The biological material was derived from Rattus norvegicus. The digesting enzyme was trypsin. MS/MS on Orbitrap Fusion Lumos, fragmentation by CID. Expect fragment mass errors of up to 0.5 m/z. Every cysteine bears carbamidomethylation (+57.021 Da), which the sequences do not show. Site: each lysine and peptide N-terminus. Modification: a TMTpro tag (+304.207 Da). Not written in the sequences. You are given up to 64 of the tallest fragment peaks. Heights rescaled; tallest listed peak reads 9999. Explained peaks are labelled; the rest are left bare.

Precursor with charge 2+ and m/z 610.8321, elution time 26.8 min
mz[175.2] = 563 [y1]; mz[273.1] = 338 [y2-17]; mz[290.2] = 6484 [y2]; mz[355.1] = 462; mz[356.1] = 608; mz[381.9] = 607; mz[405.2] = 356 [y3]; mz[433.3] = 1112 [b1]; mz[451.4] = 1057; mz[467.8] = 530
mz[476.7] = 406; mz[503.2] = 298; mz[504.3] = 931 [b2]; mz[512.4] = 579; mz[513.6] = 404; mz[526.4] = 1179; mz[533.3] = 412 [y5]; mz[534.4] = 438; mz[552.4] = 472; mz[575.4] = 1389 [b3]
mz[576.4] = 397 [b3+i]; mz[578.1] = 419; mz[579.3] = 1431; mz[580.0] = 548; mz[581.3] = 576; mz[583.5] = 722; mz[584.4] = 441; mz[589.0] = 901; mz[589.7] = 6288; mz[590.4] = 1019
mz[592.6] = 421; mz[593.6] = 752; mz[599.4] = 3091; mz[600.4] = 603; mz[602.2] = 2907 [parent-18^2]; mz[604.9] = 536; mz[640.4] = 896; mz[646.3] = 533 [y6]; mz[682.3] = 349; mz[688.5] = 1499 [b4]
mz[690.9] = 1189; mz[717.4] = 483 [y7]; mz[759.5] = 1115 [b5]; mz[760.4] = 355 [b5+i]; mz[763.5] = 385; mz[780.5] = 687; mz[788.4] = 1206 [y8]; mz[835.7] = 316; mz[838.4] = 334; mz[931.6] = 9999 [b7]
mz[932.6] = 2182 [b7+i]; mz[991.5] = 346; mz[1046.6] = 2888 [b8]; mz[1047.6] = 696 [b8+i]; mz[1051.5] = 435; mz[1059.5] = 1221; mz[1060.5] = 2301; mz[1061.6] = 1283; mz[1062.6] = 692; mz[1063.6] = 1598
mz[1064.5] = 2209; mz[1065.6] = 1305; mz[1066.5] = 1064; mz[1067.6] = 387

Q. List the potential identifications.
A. QAALAGDDR (confidence 99%)

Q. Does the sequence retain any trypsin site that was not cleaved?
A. No.